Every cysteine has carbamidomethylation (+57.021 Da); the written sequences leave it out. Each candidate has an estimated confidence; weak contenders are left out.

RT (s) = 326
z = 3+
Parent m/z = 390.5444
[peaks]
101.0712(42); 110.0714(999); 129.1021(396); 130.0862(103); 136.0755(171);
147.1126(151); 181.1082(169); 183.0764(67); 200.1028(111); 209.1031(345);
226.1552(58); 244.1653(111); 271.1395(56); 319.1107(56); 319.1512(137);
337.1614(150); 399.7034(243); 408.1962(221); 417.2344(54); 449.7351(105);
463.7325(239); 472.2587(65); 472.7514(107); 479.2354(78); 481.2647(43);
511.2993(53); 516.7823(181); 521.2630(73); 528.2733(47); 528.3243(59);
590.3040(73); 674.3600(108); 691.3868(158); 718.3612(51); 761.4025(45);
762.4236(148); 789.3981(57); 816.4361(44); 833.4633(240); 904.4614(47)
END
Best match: HAQAAYRQPK (confidence 99%)
Modifications: none | Molecular formula: C51H80N18O14 | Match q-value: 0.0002 | From protein: Titin (TTN, Q8WZ42) | Measured neutral mass: 1168.611 Da | Stretches of unproven order: none
Peak labels:
101.0712  Imm-Q
110.0714  Imm-H
129.1021  y1-H2O
130.0862  y1-NH3
136.0755  Imm-Y
147.1126  y1
181.1082  a2
200.1028  AQ internal
209.1031  b2
226.1552  y2-H2O
244.1653  y2
271.1395  AQA internal
319.1512  b3-H2O
337.1614  b3
399.7034  b7^2
408.1962  b4
417.2344  y7^2
463.7325  b8^2
472.7514  y8-NH3^2
479.2354  b5
481.2647  y8^2
511.2993  y4-NH3
516.7823  y9^2
528.3243  y4
674.3600  y5-NH3
691.3868  y5
762.4236  y6
816.4361  y7-NH3
833.4633  y7

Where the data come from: In terms of species, the sample is from Homo sapiens. Sample conditions: material: right atrium biopsy; clinical group: mitral valve regurgitation; fraction: 6. The peptides come from proteins digested with trypsin. The fragmentation method was HCD, and the measurements were made on Q Exactive.